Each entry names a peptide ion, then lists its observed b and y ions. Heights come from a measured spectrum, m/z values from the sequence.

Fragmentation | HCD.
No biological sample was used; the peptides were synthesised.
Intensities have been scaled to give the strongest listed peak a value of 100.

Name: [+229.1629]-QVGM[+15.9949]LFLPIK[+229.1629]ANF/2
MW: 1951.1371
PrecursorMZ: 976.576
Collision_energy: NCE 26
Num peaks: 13
358.23 50 b_1
457.30 50 b_2
661.35 12 b_4
708.42 25 y_4
774.44 25 b_5
801.50 38 b_10(2+)
837.01 50 b_11(2+)
894.04 50 b_12(2+)
918.56 100 y_6
921.51 25 b_6
1031.65 25 y_7
1034.59 50 b_7
1178.71 25 y_8

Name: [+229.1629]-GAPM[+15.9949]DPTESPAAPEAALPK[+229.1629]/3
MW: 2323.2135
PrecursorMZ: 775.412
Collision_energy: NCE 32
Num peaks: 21
237.17 1 y_2(2+)
358.23 7 b_2
376.28 8 y_1
473.33 100 y_2
477.79 8 y_7(2+)
513.31 1 y_8(2+)
586.41 13 y_3
602.32 7 b_4
657.45 12 y_4
717.34 30 b_5
728.49 9 y_5
814.40 1 b_6
857.53 4 y_6
915.44 5 b_7
954.58 33 y_7
1025.62 2 y_8
1044.49 14 b_8
1131.52 18 b_9
1193.71 3 y_10
1299.61 5 b_11
1370.65 19 b_12

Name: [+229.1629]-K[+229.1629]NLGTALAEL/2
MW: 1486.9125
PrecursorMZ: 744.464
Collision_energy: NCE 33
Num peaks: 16
132.10 1 y_1
261.14 2 y_2
332.18 2 y_3
486.82 20 b_5(2+)
522.33 75 b_6(2+)
578.88 100 b_7(2+)
587.43 3 b_1
614.39 87 b_8(2+)
678.92 84 b_9(2+)
701.47 2 b_2
814.56 2 b_3
871.58 2 b_4
972.62 3 b_5
1043.66 7 b_6
1156.75 5 b_7
1227.78 3 b_8

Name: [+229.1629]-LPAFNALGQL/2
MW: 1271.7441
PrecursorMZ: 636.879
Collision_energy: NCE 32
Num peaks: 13
132.10 3 y_1
260.16 15 y_2
317.18 12 y_3
343.25 30 b_1
430.27 3 y_4
440.31 1 b_2
511.34 53 b_3
658.41 38 b_4
772.46 46 b_5
843.49 100 b_6
956.58 36 b_7
1013.60 21 b_8
1141.66 2 b_9

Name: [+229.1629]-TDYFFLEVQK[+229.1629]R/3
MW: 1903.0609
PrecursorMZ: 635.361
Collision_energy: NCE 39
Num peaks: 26
175.12 59 y_1
266.69 5 y_2(2+)
330.72 5 y_3(2+)
331.22 19 b_1
380.26 100 y_4(2+)
444.78 8 y_5(2+)
446.24 78 b_2
501.32 9 y_6(2+)
532.38 4 y_2
574.85 14 y_7(2+)
609.31 46 b_3
648.39 14 y_8(2+)
660.44 8 y_3
729.92 56 y_9(2+)
756.38 67 b_4
759.50 11 y_4
787.43 22 y_10(2+)
865.48 23 b_10(2+)
888.55 14 y_5
903.45 49 b_5
1001.63 10 y_6
1016.53 15 b_6
1145.57 19 b_7
1148.70 10 y_7
1244.64 2 b_8
1295.77 5 y_8

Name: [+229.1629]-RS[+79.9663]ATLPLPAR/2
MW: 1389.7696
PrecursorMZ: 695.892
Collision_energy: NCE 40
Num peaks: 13
175.12 100 y_1
246.16 4 y_2
343.21 36 y_3
386.27 41 b_1
419.76 6 y_8(2+)
456.29 5 y_4
468.25 2 b_6(2+)
524.79 4 b_7(2+)
553.35 36 y_5
666.43 15 y_6
767.48 11 y_7
838.51 28 y_8
1216.67 4 b_9

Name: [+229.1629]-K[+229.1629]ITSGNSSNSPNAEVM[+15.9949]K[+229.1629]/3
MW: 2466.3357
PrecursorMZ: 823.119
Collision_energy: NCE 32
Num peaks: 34
262.16 2 y_2(2+)
294.22 9 b_1(2+)
311.69 3 y_3(2+)
350.76 8 b_2(2+)
376.21 3 y_4(2+)
376.28 69 y_1
401.28 13 b_3(2+)
444.80 11 b_4(2+)
473.31 13 b_5(2+)
517.28 9 y_7(2+)
523.31 36 y_2
530.33 47 b_6(2+)
573.85 43 b_7(2+)
587.43 35 b_1
617.36 43 b_8(2+)
622.38 25 y_3
674.39 88 b_9(2+)
700.51 18 b_2
717.90 49 b_10(2+)
751.42 16 y_4
766.43 4 b_11(2+)
822.46 57 y_5
823.45 100 b_12(2+)
858.97 9 b_13(2+)
888.59 10 b_4
923.49 8 b_14(2+)
936.50 8 y_6
1033.55 22 y_7
1059.66 22 b_6
1120.59 5 y_8
1146.69 14 b_7
1233.72 13 b_8
1347.76 31 b_9
1434.80 17 b_10

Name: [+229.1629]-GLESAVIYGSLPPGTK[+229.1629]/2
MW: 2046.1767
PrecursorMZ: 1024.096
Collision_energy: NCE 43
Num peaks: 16
287.19 25 b_1
376.28 23 y_1
400.28 21 b_2
477.32 9 y_2
529.32 41 b_3
534.34 17 y_3
616.35 55 b_4
631.40 61 y_4
687.39 96 b_5
728.45 100 y_5
786.46 80 b_6
899.54 39 b_7
985.59 4 y_8
1062.60 8 b_8
1119.62 8 b_9
1206.66 8 b_10

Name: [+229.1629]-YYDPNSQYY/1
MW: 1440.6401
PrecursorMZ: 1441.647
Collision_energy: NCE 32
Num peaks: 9
393.23 16 b_1
556.30 12 b_2
671.32 100 b_3
768.38 2 b_4
771.33 3 y_6
882.42 8 b_5
969.45 6 b_6
1097.51 9 b_7
1260.57 4 b_8

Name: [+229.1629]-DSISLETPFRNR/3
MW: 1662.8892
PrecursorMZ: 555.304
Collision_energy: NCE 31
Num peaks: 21
175.12 18 y_1
223.14 1 y_3(2+)
289.16 3 y_2
345.20 21 b_1
395.72 100 y_6(2+)
432.23 9 b_2
460.24 3 y_7(2+)
516.78 2 y_8(2+)
545.31 30 b_3
560.30 7 y_9(2+)
592.33 2 y_4
616.84 5 y_10(2+)
632.35 46 b_4
660.36 33 y_11(2+)
688.37 10 b_10(2+)
689.38 20 y_5
745.43 49 b_5
790.43 4 y_6
874.47 62 b_6
919.47 2 y_7
975.52 8 b_7

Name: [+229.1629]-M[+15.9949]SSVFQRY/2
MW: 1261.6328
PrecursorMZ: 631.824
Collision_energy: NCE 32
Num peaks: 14
182.08 15 y_1
338.18 7 y_2
377.21 15 b_1
464.24 7 b_2
466.24 4 y_3
541.29 26 b_7(2+)
551.27 19 b_3
613.31 15 y_4
650.34 59 b_4
712.38 19 y_5
797.41 37 b_5
799.41 96 y_6
886.44 100 y_7
925.47 15 b_6

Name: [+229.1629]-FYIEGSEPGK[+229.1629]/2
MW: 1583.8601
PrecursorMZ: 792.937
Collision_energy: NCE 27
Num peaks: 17
376.28 9 y_1
377.24 38 b_1
433.30 4 y_2
530.35 100 y_3
540.30 37 b_2
653.39 30 b_3
659.39 9 y_4
746.42 10 y_5
782.43 39 b_4
803.45 42 y_6
839.45 10 b_5
926.48 12 b_6
932.49 33 y_7
1045.57 22 y_8
1055.52 51 b_7
1152.58 1 b_8
1208.64 24 y_9

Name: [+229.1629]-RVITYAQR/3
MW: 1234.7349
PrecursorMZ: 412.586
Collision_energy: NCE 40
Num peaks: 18
175.12 100 y_1
193.64 21 b_1(2+)
243.17 2 b_2(2+)
299.72 3 b_3(2+)
303.18 19 y_2
350.24 9 b_4(2+)
374.21 20 y_3
386.27 9 b_1
431.77 7 b_5(2+)
467.29 4 b_6(2+)
485.34 3 b_2
531.32 2 b_7(2+)
537.28 18 y_4
638.33 15 y_5
699.47 2 b_4
751.41 6 y_6
850.48 4 y_7
862.53 2 b_5

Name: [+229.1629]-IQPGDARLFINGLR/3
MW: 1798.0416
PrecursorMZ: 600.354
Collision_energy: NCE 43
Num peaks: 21
175.12 77 y_1
288.20 4 y_2
343.25 66 b_1
345.22 10 y_3
459.27 21 y_4
471.31 77 b_2
484.28 8 b_7(2+)
494.81 2 y_8(2+)
530.32 100 y_9(2+)
540.82 3 b_8(2+)
572.35 22 y_5
614.36 11 b_9(2+)
625.39 5 b_4
664.88 6 y_12(2+)
670.90 4 b_10(2+)
719.42 29 y_6
727.92 4 b_11(2+)
740.41 45 b_5
756.43 5 b_12(2+)
811.45 3 b_6
832.50 23 y_7